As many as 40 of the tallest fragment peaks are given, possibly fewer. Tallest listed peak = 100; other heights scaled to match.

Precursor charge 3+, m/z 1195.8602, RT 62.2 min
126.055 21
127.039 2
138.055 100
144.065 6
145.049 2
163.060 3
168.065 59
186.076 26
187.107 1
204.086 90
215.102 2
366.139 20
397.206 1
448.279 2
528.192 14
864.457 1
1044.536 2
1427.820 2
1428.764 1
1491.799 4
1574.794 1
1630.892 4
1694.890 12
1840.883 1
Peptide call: unknown
Neutral mass: 3584.559 Da

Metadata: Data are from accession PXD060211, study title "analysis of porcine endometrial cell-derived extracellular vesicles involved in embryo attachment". Organism of origin: Sus scrofa domesticus. Sample conditions: strain: primary endometrial cells; material: extracellular vesicles from cell culture medium; medium: DMEM without fetal bovine serum. Protein digestion was performed with trypsin. Instrument: Q Exactive.